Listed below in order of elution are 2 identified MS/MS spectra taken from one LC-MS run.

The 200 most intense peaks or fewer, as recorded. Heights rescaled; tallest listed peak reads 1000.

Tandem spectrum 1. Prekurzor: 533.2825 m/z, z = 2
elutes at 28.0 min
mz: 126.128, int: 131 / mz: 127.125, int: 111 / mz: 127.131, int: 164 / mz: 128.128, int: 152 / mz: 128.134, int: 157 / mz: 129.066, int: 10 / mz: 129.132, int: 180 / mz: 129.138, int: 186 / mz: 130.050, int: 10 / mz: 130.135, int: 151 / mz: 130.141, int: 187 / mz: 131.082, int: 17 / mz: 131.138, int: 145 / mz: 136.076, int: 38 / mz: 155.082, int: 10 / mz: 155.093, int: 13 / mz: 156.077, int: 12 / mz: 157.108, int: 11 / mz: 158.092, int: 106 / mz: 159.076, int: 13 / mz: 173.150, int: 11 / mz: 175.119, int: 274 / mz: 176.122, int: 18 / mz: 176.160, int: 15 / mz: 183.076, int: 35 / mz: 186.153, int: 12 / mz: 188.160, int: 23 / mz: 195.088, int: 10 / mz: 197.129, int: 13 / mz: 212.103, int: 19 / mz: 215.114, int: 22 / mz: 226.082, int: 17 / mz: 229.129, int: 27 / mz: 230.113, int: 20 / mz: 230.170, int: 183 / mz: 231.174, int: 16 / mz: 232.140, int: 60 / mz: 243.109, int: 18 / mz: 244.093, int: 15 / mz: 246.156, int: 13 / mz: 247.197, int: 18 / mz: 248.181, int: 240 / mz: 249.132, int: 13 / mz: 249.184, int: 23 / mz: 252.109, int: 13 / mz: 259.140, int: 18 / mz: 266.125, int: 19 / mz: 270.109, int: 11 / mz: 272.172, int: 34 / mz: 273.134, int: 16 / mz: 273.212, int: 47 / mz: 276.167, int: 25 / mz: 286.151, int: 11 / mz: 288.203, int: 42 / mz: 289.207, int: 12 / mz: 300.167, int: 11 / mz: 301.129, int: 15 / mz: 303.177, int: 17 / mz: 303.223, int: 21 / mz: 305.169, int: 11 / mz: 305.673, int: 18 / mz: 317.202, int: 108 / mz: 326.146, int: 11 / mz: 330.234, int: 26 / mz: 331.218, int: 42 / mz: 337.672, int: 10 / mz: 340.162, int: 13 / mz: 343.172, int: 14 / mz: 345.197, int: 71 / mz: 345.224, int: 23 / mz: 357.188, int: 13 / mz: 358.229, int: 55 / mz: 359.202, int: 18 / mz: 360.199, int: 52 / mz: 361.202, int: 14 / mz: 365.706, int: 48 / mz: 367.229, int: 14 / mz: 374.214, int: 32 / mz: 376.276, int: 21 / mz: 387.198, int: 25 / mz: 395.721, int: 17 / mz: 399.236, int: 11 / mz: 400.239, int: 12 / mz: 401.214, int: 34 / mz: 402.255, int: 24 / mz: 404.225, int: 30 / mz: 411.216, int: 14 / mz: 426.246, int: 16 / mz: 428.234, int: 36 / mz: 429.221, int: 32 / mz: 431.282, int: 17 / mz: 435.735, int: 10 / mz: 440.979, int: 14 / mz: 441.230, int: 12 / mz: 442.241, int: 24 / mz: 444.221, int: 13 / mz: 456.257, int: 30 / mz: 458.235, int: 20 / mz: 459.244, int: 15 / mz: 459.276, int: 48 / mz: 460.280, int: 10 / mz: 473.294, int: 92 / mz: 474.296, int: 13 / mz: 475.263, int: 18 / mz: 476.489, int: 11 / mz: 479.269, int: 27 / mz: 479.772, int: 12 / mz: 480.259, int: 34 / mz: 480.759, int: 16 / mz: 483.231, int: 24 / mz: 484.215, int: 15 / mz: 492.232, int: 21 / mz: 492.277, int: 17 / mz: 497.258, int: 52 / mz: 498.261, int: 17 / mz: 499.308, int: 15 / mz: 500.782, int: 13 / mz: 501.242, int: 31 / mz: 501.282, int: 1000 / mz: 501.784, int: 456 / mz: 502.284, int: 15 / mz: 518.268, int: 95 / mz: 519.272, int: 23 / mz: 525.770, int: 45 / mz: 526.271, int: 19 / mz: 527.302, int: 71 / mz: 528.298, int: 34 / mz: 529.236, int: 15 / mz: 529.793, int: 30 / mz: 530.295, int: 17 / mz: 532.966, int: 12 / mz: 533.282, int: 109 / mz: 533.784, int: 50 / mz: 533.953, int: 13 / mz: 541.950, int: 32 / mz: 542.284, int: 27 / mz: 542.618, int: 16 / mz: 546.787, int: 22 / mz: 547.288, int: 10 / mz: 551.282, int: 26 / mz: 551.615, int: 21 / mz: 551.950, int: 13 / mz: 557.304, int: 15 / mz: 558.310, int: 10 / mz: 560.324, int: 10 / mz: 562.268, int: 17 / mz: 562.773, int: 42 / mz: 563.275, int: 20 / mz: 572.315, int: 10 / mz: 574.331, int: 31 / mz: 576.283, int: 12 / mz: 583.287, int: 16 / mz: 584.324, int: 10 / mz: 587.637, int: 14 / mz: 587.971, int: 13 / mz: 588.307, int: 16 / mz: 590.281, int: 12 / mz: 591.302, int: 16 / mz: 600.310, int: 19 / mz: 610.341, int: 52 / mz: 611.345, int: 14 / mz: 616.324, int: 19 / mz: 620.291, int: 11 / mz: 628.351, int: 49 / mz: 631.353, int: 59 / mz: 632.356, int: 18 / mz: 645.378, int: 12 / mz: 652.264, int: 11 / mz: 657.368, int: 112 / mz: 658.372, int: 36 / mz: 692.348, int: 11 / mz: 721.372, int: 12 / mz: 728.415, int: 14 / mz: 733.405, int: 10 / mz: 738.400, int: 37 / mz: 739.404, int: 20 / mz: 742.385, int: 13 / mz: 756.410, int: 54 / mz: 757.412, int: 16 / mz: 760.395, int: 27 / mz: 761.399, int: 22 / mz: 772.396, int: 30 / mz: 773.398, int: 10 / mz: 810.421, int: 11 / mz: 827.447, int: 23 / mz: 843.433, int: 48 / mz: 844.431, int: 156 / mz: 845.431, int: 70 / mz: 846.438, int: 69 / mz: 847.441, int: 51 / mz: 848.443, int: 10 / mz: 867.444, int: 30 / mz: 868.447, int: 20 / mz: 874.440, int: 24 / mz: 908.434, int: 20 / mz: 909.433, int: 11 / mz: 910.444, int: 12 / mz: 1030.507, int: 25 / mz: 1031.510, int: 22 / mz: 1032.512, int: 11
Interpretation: [+229.1629]-DM[+15.9949]VTQAR
Assignment confidence: 90%
Calculated monoisotopic mass: 1064.5487 Da | Protein match: BcDNA.GH08312 (Sap-r, Q9Y125) | Organism: Drosophila melanogaster | Order not shown by the fragments: none
Labelled peaks: 126.128 [reporter], 127.125 [reporter], 127.131 [reporter], 128.128 [reporter], 128.134 [reporter], 129.132 [reporter], 129.138 [reporter], 130.135 [reporter], 130.141 [reporter], 131.138 [reporter], 157.108 [y1-H2O+], 158.092 [y1-NH3+], 175.119 [y1+], 176.122 [y1+ isotope], 229.129 [y2-NH3+], 230.170 [cleaved tag], 231.174 [cleaved tag isotope], 246.156 [y2+], 317.202 [a1+], 345.197 [b1+], 357.188 [y3-NH3+], 374.214 [y3+], 428.234 [b2-CH4SO+], 458.235 [y4-NH3+], 475.263 [y4+], 492.232 [b2+], 501.282 [precursor-CH4SO++], 501.784 [precursor-CH4SO++ isotope], 502.284 [precursor-CH4SO++ 2nd isotope], 527.302 [b3-CH4SO+], 533.282 [precursor++], 533.784 [precursor++ isotope], 557.304 [y5-NH3+], 558.310 [y5-NH3+ isotope], 574.331 [y5+], 591.302 [b3+], 628.351 [b4-CH4SO+], 657.368 [y6-CH4SO+], 658.372 [y6-CH4SO+ isotope], 692.348 [b4+], 721.372 [y6+], 756.410 [b5-CH4SO+], 757.412 [b5-CH4SO+ isotope], 827.447 [b6-CH4SO+]

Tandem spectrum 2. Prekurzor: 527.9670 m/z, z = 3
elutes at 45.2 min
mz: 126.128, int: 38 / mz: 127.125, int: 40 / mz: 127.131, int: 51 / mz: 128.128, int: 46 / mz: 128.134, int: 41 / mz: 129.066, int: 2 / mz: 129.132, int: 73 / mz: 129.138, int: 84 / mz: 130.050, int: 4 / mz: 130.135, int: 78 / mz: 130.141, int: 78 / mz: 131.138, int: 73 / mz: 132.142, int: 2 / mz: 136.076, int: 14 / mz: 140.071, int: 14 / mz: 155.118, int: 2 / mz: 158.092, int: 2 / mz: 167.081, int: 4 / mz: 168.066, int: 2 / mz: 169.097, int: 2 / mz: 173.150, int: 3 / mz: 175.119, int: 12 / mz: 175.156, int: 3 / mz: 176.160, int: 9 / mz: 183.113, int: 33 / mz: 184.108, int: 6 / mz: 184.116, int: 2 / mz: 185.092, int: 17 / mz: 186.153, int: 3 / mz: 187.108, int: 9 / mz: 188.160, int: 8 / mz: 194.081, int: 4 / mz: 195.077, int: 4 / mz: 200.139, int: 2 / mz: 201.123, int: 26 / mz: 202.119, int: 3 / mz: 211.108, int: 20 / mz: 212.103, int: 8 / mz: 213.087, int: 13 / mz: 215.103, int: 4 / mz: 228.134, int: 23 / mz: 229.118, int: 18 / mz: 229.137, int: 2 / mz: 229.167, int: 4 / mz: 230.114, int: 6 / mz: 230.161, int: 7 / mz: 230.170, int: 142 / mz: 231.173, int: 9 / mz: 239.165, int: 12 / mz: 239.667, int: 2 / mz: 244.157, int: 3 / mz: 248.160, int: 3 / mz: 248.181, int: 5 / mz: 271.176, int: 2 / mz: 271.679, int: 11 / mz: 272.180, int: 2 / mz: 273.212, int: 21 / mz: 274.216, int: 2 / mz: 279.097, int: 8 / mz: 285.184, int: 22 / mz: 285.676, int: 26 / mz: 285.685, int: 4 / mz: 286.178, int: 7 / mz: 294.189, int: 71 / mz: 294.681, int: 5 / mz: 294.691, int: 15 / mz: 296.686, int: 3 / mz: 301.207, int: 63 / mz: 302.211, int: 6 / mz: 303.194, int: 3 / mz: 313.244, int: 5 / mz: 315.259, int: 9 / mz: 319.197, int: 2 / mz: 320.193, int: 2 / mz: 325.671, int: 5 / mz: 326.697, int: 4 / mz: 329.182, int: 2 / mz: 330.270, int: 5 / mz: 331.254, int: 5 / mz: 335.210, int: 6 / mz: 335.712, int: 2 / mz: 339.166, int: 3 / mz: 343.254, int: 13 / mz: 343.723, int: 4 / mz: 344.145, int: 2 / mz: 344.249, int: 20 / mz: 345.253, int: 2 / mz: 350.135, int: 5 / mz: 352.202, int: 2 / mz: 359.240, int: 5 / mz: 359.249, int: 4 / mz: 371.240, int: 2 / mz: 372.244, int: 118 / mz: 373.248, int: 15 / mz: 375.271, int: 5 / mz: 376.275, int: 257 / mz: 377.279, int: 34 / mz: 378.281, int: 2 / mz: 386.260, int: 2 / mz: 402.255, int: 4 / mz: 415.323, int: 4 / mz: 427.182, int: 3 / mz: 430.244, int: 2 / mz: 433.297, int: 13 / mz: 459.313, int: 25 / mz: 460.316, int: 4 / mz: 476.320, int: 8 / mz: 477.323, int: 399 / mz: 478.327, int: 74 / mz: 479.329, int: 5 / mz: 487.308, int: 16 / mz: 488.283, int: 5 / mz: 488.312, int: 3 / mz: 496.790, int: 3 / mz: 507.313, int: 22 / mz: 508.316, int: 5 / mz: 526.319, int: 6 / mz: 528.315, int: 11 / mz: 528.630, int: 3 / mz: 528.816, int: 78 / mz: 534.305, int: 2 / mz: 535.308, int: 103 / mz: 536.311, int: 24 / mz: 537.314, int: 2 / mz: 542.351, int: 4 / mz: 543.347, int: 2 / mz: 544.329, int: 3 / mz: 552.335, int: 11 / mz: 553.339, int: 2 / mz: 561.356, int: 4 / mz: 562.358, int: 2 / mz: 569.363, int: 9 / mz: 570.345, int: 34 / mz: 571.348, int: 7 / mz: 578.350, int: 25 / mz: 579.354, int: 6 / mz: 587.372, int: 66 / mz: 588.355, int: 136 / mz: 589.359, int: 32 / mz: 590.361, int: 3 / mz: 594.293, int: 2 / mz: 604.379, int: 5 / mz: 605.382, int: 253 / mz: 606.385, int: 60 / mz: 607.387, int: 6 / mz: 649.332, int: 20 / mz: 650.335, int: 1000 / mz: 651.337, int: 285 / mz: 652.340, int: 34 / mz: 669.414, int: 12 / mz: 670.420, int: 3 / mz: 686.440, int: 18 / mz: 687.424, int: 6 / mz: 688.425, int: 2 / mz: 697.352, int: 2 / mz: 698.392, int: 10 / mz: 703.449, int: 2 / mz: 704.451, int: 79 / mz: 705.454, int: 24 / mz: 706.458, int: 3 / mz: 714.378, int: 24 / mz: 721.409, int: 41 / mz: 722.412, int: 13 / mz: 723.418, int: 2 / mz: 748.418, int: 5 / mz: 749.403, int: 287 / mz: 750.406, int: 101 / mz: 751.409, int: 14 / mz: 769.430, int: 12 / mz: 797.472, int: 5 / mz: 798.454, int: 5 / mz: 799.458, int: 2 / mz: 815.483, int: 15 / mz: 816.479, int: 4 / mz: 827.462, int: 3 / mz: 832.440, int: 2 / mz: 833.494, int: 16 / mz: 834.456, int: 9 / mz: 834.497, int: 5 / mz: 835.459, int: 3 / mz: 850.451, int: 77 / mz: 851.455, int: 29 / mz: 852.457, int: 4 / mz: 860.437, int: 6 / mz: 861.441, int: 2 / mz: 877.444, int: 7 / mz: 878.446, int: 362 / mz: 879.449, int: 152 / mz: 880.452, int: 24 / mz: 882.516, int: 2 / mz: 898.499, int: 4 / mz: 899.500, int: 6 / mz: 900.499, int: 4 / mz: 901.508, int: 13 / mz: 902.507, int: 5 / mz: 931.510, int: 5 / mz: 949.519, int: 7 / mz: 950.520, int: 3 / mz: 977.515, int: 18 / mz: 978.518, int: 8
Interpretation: [+229.1629]-AAYDVEVQTK[+229.1629]
Assignment confidence: 99%
Calculated monoisotopic mass: 1580.8816 Da | Protein match: Flotillin-1 (Flo1, O61491) | Organism: Drosophila melanogaster | Order not shown by the fragments: none
Labelled peaks: 126.128 [reporter], 127.125 [reporter], 127.131 [reporter], 128.128 [reporter], 128.134 [reporter], 129.132 [reporter], 129.138 [reporter], 130.135 [reporter], 130.141 [reporter], 131.138 [reporter], 132.142 [reporter isotope], 136.076 [immonium Y], 187.108 [int(DV-CO)], 200.139 [int(VQ-CO)], 201.123 [int(VE-CO)], 202.119 [int(QT-CO)], 211.108 [int(VE-H2O)], 212.103 [int(QT-H2O)], 215.103 [int(DV)], 228.134 [int(VQ)], 229.118 [int(VE)], 229.137 [int(VQ) isotope], 230.114 [int(QT)], 230.161 [y2-H2O++], 230.170 [cleaved tag], 231.173 [cleaved tag isotope], 239.165 [y2++], 239.667 [y2++ isotope], 273.212 [a1+], 274.216 [a1+ isotope], 279.097 [int(YD)], 294.189 [y3-H2O++], 294.681 [y3-NH3++], 294.691 [y3-H2O++ isotope], 301.207 [b1+], 302.211 [b1+ isotope], 303.194 [y3++], 329.182 [int(VQT)], 343.723 [y4-H2O++], 344.145 [int(DVE)], 344.249 [a2+], 345.253 [a2+ isotope], 350.135 [int(AYD)], 359.249 [y1-NH3+], 372.244 [b2+], 373.248 [b2+ isotope], 376.275 [y1+], 377.279 [y1+ isotope], 378.281 [y1+ 2nd isotope], 459.313 [y2-H2O+], 460.316 [y2-H2O+ isotope], 477.323 [y2+], 478.327 [y2+ isotope], 479.329 [y2+ 2nd isotope], 507.313 [a3+], 508.316 [a3+ isotope], 535.308 [b3+], 536.311 [b3+ isotope], 537.314 [b3+ 2nd isotope], 587.372 [y3-H2O+], 588.355 [y3-NH3+], 589.359 [y3-NH3+ isotope], 590.361 [y3-NH3+ 2nd isotope], 605.382 [y3+], 606.385 [y3+ isotope], 607.387 [y3+ 2nd isotope], 650.335 [b4+], 651.337 [b4+ isotope], 652.340 [b4+ 2nd isotope], 686.440 [y4-H2O+], 687.424 [y4-NH3+], 688.425 [y4-NH3+ isotope], 704.451 [y4+], 705.454 [y4+ isotope], 706.458 [y4+ 2nd isotope], 721.409 [a5+], 722.412 [a5+ isotope], 723.418 [a5+ 2nd isotope], 749.403 [b5+], 750.406 [b5+ isotope], 751.409 [b5+ 2nd isotope], 815.483 [y5-H2O+], 816.479 [y5-H2O+ isotope], 833.494 [y5+], 834.497 [y5+ isotope], 850.451 [a6+], 851.455 [a6+ isotope], 852.457 [a6+ 2nd isotope], 860.437 [b6-H2O+], 861.441 [b6-H2O+ isotope], 878.446 [b6+], 879.449 [b6+ isotope], 880.452 [b6+ 2nd isotope], 949.519 [a7+], 950.520 [a7+ isotope], 977.515 [b7+], 978.518 [b7+ isotope]

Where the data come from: Species of origin: Drosophila melanogaster. Recorded for this sample: run type: fraction series; strain: w1118; material: thorax (skeletal muscle), male; mixed conditions: age 1 week and 8 weeks; fraction: 10. Enzymatic digestion was performed using trypsin. Acquisition: HCD on Orbitrap Fusion.